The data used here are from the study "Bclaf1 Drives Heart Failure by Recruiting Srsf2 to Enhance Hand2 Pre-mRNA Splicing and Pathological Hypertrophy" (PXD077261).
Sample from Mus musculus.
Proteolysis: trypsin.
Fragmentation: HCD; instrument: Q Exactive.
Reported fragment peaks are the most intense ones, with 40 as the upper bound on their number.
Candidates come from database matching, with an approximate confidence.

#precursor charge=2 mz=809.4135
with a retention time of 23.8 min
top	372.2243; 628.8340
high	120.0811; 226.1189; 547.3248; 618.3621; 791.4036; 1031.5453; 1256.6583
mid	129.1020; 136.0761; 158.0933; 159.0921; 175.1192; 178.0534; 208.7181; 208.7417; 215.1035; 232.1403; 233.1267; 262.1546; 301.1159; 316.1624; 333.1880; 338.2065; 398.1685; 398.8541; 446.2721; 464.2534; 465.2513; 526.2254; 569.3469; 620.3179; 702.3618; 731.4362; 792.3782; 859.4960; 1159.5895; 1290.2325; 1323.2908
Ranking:
  VDFPQD(+57.02)QLATLTGR - 90%
Formula: C70H112N20O24; Monoisotopic mass: 1616.8158 Da; Measured neutral mass: 1616.812 Da; Order taken from the database: V1-D2
What each peak is: 120.0811 is immonium F | 158.0933 is y1-17 | 175.1192 is y1 | 215.1035 is b2 | 226.1189 is internal PQ | 232.1403 is y2 | 301.1159 is internal QD(+57.02) | 316.1624 is y3-17 | 333.1880 is y3 | 398.1685 is internal PQD(+57.02) | 446.2721 is y4 | 526.2254 is internal PQD(+57.02)Q | 547.3248 is y5 | 618.3621 is y6 | 620.3179 is y11-17^2 | 628.8340 is y11^2 | 702.3618 is y12^2 | 731.4362 is y7 | 859.4960 is y8 | 1031.5453 is y9 | 1159.5895 is y10 | 1256.6583 is y11